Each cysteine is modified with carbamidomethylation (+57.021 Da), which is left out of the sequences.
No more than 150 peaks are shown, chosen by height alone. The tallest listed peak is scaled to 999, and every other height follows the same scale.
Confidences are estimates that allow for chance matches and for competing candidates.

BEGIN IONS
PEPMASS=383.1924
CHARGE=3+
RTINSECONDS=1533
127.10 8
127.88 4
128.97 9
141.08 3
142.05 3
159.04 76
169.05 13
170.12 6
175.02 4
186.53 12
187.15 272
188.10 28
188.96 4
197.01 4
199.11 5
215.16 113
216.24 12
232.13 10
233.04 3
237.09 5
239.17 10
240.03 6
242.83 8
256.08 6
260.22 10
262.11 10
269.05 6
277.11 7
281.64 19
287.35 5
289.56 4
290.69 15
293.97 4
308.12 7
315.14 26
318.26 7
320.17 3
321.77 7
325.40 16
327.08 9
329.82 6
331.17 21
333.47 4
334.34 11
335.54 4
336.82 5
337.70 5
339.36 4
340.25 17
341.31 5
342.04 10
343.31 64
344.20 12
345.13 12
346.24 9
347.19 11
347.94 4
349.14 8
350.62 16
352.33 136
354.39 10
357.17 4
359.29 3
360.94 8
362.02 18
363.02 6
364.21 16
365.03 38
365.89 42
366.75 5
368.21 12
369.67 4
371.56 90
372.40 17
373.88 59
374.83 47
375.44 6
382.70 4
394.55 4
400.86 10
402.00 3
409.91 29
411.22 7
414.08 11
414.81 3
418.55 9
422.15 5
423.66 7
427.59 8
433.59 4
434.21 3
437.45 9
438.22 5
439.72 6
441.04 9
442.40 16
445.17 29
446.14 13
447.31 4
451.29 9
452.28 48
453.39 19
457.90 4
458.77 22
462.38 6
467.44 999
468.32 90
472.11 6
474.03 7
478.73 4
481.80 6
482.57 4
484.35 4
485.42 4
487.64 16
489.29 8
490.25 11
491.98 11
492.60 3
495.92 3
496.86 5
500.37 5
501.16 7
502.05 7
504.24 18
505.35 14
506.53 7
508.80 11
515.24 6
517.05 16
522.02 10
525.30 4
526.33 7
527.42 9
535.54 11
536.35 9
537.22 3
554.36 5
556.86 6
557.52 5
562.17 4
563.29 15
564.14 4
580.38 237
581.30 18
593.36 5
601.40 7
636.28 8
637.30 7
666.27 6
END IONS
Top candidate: DVDDEKDAIK, 95%
Chemical formula: C47H78N12O21
Calculated monoisotopic mass: 1146.5404 Da
Cleavages seen: 4 of 9
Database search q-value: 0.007
Annotation:
187.15,a2
215.16,b2
331.17,y3
352.33,y6²⁺
409.91,y7²⁺
445.17,b4
467.44,y8²⁺

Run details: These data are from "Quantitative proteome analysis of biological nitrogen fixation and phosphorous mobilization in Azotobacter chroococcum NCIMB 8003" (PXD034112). For digestion, trypsin was used. Fragment spectra were generated by CID and measured on Orbitrap Fusion. Fragment masses are of low resolution, good to about 0.5 m/z.